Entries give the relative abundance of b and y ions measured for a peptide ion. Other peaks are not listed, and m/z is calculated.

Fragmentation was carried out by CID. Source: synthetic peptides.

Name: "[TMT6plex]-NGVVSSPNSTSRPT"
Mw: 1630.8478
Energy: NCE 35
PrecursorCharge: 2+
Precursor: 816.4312
mz: [344.213, 373.219, 401.235, 460.251, 473.733, 500.303, 561.299, 599.371, 644.828, 648.331, 686.403, 708.376, 756.902, 762.374, 773.435, 859.427, 946.459, 984.531, 1033.491, 1071.563, 1132.559, 1172.611, 1231.628, 1259.643, 1288.649, 1415.744]
ab: [140, 40, 230, 30, 40, 519, 40, 380, 10, 60, 260, 999, 130, 40, 300, 310, 200, 90, 480, 70, 529, 50, 60, 30, 180, 20]
assignment: ["b1", "y3", "b2", "y4", "y9++", "b3", "y5", "b4", "y13++", "y6", "b5", "b12++", "b13++", "y7", "b6", "y8", "y9", "b8", "y10", "b9", "y11", "b10", "y12", "b11", "y13", "b12"]

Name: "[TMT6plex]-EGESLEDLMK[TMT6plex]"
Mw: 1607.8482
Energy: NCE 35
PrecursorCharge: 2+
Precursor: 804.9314
mz: [359.213, 376.276, 416.234, 507.316, 545.277, 620.400, 632.309, 735.427, 745.393, 864.470, 874.436, 977.554, 989.462, 1064.586, 1102.547, 1193.629, 1233.587, 1250.650]
ab: [130, 270, 60, 160, 290, 969, 160, 240, 140, 140, 230, 80, 999, 250, 160, 30, 130, 160]
assignment: ["b1", "y1", "b2", "y2", "b3", "y3", "b4", "y4", "b5", "y5", "b6", "y6", "b7", "y7", "b8", "y8", "b9", "y9"]

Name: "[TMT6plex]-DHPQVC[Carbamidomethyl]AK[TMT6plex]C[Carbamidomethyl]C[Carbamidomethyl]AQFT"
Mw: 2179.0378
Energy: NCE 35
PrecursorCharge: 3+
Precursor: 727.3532
mz: [267.134, 345.197, 354.187, 403.722, 482.256, 483.737, 519.255, 572.278, 687.812, 697.884, 707.367, 777.900, 786.291, 806.436, 849.902, 857.915, 893.434, 957.463, 1143.549, 1214.586, 1374.617]
ab: [18, 88, 123, 105, 421, 123, 53, 105, 999, 368, 70, 53, 53, 53, 491, 53, 386, 368, 35, 35, 35]
assignment: ["y2", "b1", "b4++", "b5++", "b2", "b6++", "b7++", "y7++", "y9++", "b8++", "b4", "b9++", "y6", "b5", "y12++", "b10++", "b11++", "b12++", "y7", "y8", "y9"]